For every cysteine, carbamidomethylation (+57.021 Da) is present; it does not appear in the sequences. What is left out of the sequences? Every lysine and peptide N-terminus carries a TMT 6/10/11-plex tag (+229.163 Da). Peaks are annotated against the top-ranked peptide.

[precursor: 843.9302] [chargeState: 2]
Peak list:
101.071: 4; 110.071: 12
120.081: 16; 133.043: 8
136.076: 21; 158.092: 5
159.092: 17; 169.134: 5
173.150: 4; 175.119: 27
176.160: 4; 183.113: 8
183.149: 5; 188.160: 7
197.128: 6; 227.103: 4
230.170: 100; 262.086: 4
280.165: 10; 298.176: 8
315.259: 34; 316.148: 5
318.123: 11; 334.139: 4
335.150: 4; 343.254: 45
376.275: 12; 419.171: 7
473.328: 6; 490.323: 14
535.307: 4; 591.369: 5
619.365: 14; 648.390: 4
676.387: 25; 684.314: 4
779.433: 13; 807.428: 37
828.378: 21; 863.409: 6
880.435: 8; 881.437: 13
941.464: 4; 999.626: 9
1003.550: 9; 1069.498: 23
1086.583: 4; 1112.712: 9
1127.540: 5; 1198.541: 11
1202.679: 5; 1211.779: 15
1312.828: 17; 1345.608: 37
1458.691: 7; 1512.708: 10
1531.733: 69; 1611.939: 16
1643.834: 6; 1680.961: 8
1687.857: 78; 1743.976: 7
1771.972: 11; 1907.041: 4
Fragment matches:
* 175.12 = y1
* 335.15 = y2
* 684.31 = y5
* 880.44 = y7
* 343.25 = b1
* 490.32 = b2
* 619.37 = b3
* 676.39 = b4
* 807.43 = b5
* 1003.55 = b7
* 158.09 = y1-NH3
* 318.12 = y2-NH3
* 419.17 = y3-NH3
* 863.41 = y7-NH3
* 1086.58 = b8-H2O
* 315.26 = a1
* 591.37 = a3
* 648.39 = a4
* 779.43 = a5
* 280.17 = PVT-H2O internal
* 298.18 = PVT internal
* 334.14 = FEG internal
* 120.08 = Imm-F
* 133.04 = Imm-C(cam)
* 230.17 = intact tag
Hits:
1) IFEGMPVTFTCR, very strong
Mods: only the fixed ones; Monoisotopic mass: 1685.8472 Da; Matched intensity: 45%; Bond coverage: 8 of 11; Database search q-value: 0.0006; Source protein: Palladin (PALLD, Q8WX93); Measured neutral mass: 1685.846 Da

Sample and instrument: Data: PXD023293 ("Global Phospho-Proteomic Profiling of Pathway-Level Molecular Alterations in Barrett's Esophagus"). Sample species: Homo sapiens. Recorded for this sample: material: esophageal biopsy; multiplexed: Barrett's esophagus, paired adjacent normal and non-Barrett's control biopsies. Protein cleavage by trypsin. Instrument = Q Exactive HF-X. The peak lists were processed by MaxQuant, which moves fragments of known charge to their 1+ m/z.